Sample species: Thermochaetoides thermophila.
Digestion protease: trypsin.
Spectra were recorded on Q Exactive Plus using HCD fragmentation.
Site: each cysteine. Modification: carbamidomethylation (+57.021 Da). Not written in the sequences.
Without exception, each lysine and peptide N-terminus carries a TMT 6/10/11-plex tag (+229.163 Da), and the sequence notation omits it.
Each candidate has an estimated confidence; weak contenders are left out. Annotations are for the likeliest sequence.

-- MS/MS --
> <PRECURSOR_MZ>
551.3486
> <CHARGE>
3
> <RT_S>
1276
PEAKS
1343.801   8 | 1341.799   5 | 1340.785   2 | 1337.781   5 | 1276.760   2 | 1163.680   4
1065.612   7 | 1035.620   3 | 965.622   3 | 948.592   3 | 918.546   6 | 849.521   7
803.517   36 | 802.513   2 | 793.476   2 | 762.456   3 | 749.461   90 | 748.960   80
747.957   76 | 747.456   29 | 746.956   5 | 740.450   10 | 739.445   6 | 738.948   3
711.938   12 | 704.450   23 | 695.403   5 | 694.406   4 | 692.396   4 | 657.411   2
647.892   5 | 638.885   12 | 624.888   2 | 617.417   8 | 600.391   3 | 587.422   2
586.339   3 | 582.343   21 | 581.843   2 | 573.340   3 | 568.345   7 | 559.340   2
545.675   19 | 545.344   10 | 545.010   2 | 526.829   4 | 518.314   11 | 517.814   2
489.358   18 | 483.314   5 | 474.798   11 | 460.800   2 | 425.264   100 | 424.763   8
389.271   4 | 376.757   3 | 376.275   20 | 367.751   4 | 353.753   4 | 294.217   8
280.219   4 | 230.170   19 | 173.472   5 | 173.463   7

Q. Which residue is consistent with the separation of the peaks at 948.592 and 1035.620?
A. The interval measures 87.028 and matches serine (S), residue mass 87.032.

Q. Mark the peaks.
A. 376.275 -> y1 +K, 489.358 -> y2 +L, 617.417 -> y3 +Q, 704.450 -> y4 +S, 803.517 -> y5 +V, 918.546 -> y6 +D, 1065.612 -> y7 +F, 587.422 -> b1 +K, 294.217 -> b1^2, 367.751 -> b2^2 +F, 849.521 -> b3 +D, 425.264 -> b3^2, 948.592 -> b4 +V, 474.798 -> b4^2, 1035.620 -> b5 +S, 518.314 -> b5^2, 1163.680 -> b6 +Q, 582.343 -> b6^2, 1276.760 -> b7 +L, 638.885 -> b7^2, 600.391 -> y3-17, 573.340 -> b6-18^2, 545.344 -> prec-18^3, 545.675 -> prec-17^3, 230.170 -> whole tag

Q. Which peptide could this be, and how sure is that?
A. KFDVSQLK - near certain

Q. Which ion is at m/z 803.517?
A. m/z 803.517 is due to y5, that is, the last 5 residues (VSQLK), charge 1+.